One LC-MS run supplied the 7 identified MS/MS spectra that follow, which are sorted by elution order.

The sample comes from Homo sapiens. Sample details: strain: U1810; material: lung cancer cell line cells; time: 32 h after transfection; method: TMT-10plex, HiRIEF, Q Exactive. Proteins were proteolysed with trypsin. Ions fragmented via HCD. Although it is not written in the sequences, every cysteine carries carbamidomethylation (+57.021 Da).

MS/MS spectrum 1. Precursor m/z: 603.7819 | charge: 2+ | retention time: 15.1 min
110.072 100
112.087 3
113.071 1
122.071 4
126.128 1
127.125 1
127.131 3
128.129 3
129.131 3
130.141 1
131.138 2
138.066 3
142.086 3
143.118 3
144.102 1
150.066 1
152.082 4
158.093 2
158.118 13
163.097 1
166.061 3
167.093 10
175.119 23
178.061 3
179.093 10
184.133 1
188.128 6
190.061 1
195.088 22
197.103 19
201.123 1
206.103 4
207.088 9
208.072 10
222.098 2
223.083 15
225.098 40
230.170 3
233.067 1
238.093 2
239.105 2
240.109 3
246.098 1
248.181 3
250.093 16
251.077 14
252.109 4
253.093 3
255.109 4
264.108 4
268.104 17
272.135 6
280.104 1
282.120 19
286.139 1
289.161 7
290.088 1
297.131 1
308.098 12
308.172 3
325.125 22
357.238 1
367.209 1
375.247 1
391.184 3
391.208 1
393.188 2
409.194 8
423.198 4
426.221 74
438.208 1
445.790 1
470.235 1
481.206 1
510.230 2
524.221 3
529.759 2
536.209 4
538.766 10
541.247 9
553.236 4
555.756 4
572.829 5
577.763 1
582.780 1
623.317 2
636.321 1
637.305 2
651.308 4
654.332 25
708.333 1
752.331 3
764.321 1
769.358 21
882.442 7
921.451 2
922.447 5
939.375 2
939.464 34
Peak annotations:
110.072  H immonium
112.087  R-NH3 immonium
158.093  y1-NH3
167.093  int(HG-CO)
175.119  y1
195.088  int(HG)
225.098  int(DH-CO)
240.109  a2
250.093  b2-H2O
252.109  int(HN)
253.093  int(DH)
268.104  b2
272.135  y2-NH3
286.139  int(GID)
289.161  y2
297.131  a3
308.172  int(HGI)
325.125  b3
409.194  y3-NH3
423.198  int(HGID)
426.221  y3
438.208  b4
470.235  y8²⁺
481.206  int(DLDH)
524.221  y4-NH3
529.759  y9-H2O²⁺
538.766  y9²⁺
541.247  y4
553.236  b5
636.321  y5-H2O
637.305  y5-NH3
654.332  y5
752.331  y6-NH3
769.358  y6
882.442  y7
921.451  y8-H2O
939.464  y8
Shortlist: {"[+43.0058]-SHGIDLDHNR": "firm"}
Mods: carbamylation on the N-terminus
Error: -3.7 ppm
Source protein: Structural maintenance of chromosomes protein 4 (SMC4, Q9NTJ3)
Position in protein: 215-224

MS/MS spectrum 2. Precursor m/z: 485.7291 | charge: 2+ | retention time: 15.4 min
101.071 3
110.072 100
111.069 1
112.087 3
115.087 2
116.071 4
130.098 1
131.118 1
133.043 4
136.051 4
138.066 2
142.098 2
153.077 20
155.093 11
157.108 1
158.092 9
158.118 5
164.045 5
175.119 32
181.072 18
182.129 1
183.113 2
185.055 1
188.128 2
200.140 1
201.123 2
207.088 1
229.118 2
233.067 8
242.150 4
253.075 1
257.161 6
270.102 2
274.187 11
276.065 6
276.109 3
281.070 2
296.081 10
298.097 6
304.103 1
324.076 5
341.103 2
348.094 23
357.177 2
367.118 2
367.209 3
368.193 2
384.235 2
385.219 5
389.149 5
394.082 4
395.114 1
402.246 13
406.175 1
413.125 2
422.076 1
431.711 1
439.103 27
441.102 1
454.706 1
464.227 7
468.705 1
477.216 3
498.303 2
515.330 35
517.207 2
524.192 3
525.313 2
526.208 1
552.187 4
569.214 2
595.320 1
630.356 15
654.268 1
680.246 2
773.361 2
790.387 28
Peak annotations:
101.071  Q immonium
110.072  H immonium
112.087  R-NH3 immonium
133.043  C(cam) immonium
153.077  a1
157.108  y1-H2O
158.092  y1-NH3
175.119  y1
181.072  b1
201.123  int(DL-CO)
229.118  int(DL)
242.150  int(LQ)
257.161  y2-NH3
274.187  y2
276.065  int(CD)
341.103  b2
357.177  int(DLQ)
384.235  y3-H2O
385.219  y3-NH3
389.149  int(CDL)
402.246  y3
477.216  parent-NH3²⁺
498.303  y4-NH3
515.330  y4
517.207  int(CDLQ)
569.214  b4
630.356  y5
680.246  b5-NH3
773.361  y6-NH3
790.387  y6
Shortlist: {"[+43.0058]-HCDLQVR": "firm"}
Mods: carbamylation on the N-terminus
Error: -1.4 ppm
Source protein: Eukaryotic translation initiation factor 3 subunit A (EIF3A, Q14152)
Position in protein: 477-483

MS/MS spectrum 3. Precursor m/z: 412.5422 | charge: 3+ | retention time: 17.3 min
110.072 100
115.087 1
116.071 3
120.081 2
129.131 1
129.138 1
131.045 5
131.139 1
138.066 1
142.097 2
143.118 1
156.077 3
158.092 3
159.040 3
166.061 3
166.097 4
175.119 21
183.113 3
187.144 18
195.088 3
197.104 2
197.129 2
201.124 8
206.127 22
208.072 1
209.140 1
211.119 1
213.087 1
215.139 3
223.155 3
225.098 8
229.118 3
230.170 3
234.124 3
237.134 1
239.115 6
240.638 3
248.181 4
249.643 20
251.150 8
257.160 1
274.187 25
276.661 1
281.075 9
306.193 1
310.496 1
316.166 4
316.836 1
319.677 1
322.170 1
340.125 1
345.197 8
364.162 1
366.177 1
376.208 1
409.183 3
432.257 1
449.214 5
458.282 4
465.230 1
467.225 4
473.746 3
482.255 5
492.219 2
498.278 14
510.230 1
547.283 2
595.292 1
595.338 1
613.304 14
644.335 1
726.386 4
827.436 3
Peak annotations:
110.072  H immonium
131.045  a1
158.092  y1-NH3
159.040  b1
175.119  y1
187.144  int(TL-CO)
197.104  int(SH-CO)
197.129  int(TL-H2O)
201.124  int(LD-CO)
206.127  y3²⁺
209.140  int(HV-CO)
211.119  int(HT-CO)
215.139  int(TL)
223.155  int(LH-CO)
225.098  int(SH)
229.118  int(LD)
237.134  int(HV)
239.115  int(HT)
240.638  y4-H2O²⁺
249.643  y4²⁺
251.150  int(LH)
257.160  y2-NH3
274.187  y2
322.170  y8³⁺
340.125  int(DSH)
409.183  b3
467.225  int(HTLD)
473.746  y8-H2O²⁺
492.219  b4-H2O
498.278  y4
510.230  b4
595.292  y5-H2O
613.304  y5
726.386  y6
827.436  y7
Shortlist: {"[+43.0058]-DLHTLDSHVR": "firm"}
Mods: carbamylation on the N-terminus
Error: -0.5 ppm
Source protein: E3 ubiquitin-protein ligase UBR4 (UBR4, Q5T4S7)
Position in protein: 3229-3238

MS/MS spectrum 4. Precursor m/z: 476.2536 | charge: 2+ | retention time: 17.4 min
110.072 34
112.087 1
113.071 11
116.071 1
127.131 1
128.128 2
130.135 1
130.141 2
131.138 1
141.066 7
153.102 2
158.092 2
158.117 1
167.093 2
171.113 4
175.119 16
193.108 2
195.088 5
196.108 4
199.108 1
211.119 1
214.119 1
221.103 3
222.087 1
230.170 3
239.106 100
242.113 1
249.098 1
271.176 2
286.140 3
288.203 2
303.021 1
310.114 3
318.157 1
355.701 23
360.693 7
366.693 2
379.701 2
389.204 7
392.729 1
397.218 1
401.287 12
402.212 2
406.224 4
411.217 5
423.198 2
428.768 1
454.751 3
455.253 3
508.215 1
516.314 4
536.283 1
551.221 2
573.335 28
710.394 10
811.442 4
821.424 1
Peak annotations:
110.072  H immonium
112.087  R-NH3 immonium
113.071  a1
141.066  b1
158.092  y1-NH3
167.093  int(HG-CO)
175.119  y1
195.088  int(HG)
214.119  a2
242.113  b2
271.176  y2-NH3
286.140  int(GDI)
288.203  y2
310.114  int(HGD)
355.701  y6²⁺
397.218  y7-H2O²⁺
401.287  y3
406.224  y7²⁺
423.198  int(HGDI)
516.314  y4
551.221  b5
573.335  y5
710.394  y6
811.442  y7
Shortlist: {"[+43.0058]-PTHGDIIR": "good"}
Mods: carbamylation on the N-terminus
Error: -0.8 ppm

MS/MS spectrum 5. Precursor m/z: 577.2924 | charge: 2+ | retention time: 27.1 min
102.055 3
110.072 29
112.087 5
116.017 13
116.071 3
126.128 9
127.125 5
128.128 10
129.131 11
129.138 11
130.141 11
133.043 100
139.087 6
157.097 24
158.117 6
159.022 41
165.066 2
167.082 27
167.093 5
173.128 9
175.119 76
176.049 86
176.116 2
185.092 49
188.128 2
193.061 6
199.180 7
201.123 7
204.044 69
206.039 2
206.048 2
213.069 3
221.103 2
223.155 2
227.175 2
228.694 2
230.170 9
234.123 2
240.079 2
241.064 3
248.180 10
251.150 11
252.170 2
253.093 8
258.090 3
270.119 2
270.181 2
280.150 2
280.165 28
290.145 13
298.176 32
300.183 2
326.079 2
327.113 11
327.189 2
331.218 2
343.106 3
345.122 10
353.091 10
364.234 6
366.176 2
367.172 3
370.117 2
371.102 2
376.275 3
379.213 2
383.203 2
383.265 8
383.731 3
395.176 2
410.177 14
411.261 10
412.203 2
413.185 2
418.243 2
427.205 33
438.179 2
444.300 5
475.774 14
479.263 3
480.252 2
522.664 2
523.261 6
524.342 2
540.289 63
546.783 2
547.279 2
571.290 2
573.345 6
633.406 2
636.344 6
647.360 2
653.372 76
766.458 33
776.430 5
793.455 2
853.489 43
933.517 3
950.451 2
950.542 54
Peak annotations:
110.072  H immonium
112.087  R-NH3 immonium
133.043  C(cam) immonium
157.097  int(PS-CO)
167.082  int(PS-H2O)
173.128  int(SI-CO)
175.119  y1
176.049  a1
185.092  int(PS)
199.180  int(II-CO)
201.123  int(SI)
204.044  b1
223.155  int(LH-CO)
227.175  int(II)
251.150  int(LH)
253.093  int(HD)
280.165  int(PSI-H2O)
290.145  y2
298.176  int(PSI)
327.189  y5²⁺
364.234  int(ILH)
366.176  int(LHD)
370.117  b3-H2O
383.731  y6²⁺
410.177  y3-NH3
411.261  int(PSII)
418.243  y7-H2O²⁺
427.205  y3
475.774  y8²⁺
479.263  int(ILHD)
523.261  y4-NH3
524.342  int(PSIIL)
540.289  y4
636.344  y5-NH3
653.372  y5
766.458  y6
853.489  y7
933.517  y8-NH3
950.542  y8
Shortlist: {"[+43.0058]-CPSIILHDR": "firm"}
Mods: carbamylation on the N-terminus
Error: -0.6 ppm
Source protein: Prenylcysteine oxidase 1 (PCYOX1, Q9UHG3)
Position in protein: 445-453

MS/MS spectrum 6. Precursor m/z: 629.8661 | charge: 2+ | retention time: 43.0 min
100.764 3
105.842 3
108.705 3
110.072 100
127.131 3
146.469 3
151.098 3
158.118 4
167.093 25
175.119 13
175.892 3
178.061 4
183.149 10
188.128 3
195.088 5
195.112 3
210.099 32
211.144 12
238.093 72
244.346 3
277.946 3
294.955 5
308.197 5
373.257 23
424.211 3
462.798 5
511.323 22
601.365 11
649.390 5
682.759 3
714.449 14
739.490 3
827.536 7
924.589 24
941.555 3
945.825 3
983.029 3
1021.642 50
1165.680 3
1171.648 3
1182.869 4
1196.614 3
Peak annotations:
110.072  H immonium
175.119  y1
183.149  int(PL-CO)
195.112  int(PP)
210.099  a2
211.144  int(PL)
238.093  b2
308.197  int(PPL)
373.257  y3
462.798  y8²⁺
511.323  y9²⁺
601.365  y5
649.390  int(PPLLLD)
714.449  y6
827.536  y7
924.589  y8
1021.642  y9
Shortlist: {"[+43.0058]-GHPPLLLDVVR": "firm"}
Mods: carbamylation on the N-terminus
Error: -1.4 ppm
Source protein: Peroxisomal membrane protein 11B (PEX11B, O96011)
Position in protein: 203-213

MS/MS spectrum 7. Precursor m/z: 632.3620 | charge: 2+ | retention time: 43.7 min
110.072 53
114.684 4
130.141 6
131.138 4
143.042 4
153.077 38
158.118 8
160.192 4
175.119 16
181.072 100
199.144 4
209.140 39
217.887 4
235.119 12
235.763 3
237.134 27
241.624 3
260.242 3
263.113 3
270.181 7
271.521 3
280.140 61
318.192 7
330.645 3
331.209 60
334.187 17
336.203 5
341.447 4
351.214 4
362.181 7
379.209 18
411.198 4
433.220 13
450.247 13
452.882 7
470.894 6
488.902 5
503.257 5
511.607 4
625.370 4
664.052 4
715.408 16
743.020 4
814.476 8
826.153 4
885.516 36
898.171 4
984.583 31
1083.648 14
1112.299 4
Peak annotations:
110.072  H immonium
153.077  a1
175.119  y1
181.072  b1
199.144  int(VV)
270.181  int(VVA)
280.140  b2
331.209  y3
351.214  a3
379.209  b3
450.247  b4
503.257  y5
715.408  y7
814.476  y8
885.516  y9
984.583  y10
1083.648  y11
Shortlist: {"[+43.0058]-HVVAVVLGDVGR": "firm"}
Mods: carbamylation on the N-terminus
Error: -0.1 ppm
Source protein: Chitobiosyldiphosphodolichol beta-mannosyltransferase (ALG1, Q9BT22)
Position in protein: 34-45